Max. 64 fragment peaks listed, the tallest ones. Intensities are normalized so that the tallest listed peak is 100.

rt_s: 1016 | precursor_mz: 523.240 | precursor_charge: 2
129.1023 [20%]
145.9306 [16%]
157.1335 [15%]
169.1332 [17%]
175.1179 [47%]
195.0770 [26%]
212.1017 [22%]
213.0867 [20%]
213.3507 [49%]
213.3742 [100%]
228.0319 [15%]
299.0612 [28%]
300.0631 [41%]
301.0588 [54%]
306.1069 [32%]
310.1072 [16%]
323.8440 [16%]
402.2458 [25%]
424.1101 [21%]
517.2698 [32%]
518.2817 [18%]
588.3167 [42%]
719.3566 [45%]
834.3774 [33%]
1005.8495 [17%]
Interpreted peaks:
  175.1179 y1
  402.2458 y3
  517.2698 y4
  588.3167 y5
  719.3566 y6
  834.3774 y7
  212.1017 b2
  195.0770 b2-NH3
  310.1072 b3-NH3
Sequences that fit: {"NPDMADQVR": "99%"}
Formula: C41H68N14O16S
Explained intensity: 38%
Bond coverage: 6 of 8
Measured neutral mass: 1044.465 Da
Order not fixed by the main ion series: N1-P2, Q7-V8

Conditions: The sample material stems from Mycobacterium tuberculosis. Conditions of this sample: material: cells; medium: Middlebrook 7H9 with OADC; extract: whole-cell lysate, in-gel trypsin digest. The proteins underwent trypsin digestion. For these measurements the instrument was Q Exactive.